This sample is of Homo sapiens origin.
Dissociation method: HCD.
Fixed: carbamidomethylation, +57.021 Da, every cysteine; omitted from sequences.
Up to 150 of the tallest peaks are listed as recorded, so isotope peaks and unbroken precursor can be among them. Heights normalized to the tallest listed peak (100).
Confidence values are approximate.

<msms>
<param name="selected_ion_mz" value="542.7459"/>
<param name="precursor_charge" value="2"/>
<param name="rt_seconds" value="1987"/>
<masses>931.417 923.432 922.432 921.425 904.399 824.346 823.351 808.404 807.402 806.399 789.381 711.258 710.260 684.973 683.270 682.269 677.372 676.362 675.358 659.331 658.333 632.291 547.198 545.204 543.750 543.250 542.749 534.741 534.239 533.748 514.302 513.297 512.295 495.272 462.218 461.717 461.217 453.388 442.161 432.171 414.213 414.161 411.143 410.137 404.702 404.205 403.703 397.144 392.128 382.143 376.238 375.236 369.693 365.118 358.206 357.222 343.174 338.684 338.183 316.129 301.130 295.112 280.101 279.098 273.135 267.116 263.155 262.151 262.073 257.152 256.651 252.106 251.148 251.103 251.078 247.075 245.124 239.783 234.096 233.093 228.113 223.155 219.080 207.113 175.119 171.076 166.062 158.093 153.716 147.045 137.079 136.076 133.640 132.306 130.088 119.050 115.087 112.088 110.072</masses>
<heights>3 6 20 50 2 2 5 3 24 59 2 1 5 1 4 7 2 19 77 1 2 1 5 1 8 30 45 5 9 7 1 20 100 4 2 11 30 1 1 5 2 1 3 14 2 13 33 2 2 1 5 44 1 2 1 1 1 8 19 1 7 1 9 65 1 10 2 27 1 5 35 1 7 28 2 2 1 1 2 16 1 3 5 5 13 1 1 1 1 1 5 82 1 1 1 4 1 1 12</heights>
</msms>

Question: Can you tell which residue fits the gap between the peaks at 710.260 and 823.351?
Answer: Spacing 113.091 -> leucine or isoleucine (L/I), residue mass 113.084.

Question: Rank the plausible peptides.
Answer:
#1 YDMYHLSR - near certain

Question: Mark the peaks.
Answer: 175.119 is y1 +R | 262.151 is y2 +S | 375.236 is y3 +L | 512.295 is y4 +H | 256.651 is y4++ | 675.358 is y5 +Y | 338.183 is y5++ | 806.399 is y6 +M | 403.703 is y6++ | 921.425 is y7 +D | 461.217 is y7++ | 279.098 is b2 +YD | 410.137 is b3 +M | 710.260 is b5 +YH | 823.351 is b6 +L | 158.093 is y1-NH3 | 245.124 is y2-NH3 | 357.222 is y3-H2O | 358.206 is y3-NH3 | 495.272 is y4-NH3 | 658.333 is y5-NH3 | 904.399 is y7-NH3 | 392.128 is b3-H2O | 251.103 is a2 | 382.143 is a3 | 682.269 is a5 | 533.748 is parent-H2O++ | 534.239 is parent-NH3++ | 542.749 is parent++ | 219.080 is DM-CO internal | 223.155 is HL-CO internal | 247.075 is DM internal | 251.148 is HL internal | 267.116 is MY-CO internal | 273.135 is YH-CO internal | 295.112 is MY internal | 301.130 is YH internal | 414.213 is YHL internal | 432.171 is MYH internal | 547.198 is DMYH internal | 110.072 is imm H | 112.088 is imm R-NH3 | 136.076 is imm Y | 137.079 is imm Y M+1 | 252.106 is a2 M+1 | 257.152 is y4++ M+1 | 263.155 is y2 M+1 | 280.101 is b2 M+1 | 338.684 is y5++ M+1 | 376.238 is y3 M+1 | 404.205 is y6++ M+1 | 404.702 is y6++ M+2 | 411.143 is b3 M+1 | 461.717 is y7++ M+1 | 462.218 is y7++ M+2 | 513.297 is y4 M+1 | 514.302 is y4 M+2 | 534.741 is parent-NH3++ M+1 | 543.250 is parent++ M+1 | 543.750 is parent++ M+2 | 659.331 is y5-NH3 M+1 | 676.362 is y5 M+1 | 683.270 is a5 M+1 | 711.258 is b5 M+1 | 807.402 is y6 M+1 | 808.404 is y6 M+2 | 922.432 is y7 M+1 | 923.432 is y7 M+2

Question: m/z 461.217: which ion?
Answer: At m/z 461.217 the ion is y7++, which denotes the last 7 residues (DMYHLSR), charge 2+.

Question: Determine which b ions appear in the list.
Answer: b2, b3, b5 and b6.

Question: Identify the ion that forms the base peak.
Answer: The ion y4 gives the peak at m/z 512.295; it corresponds to the last 4 residues (HLSR), charge 1+.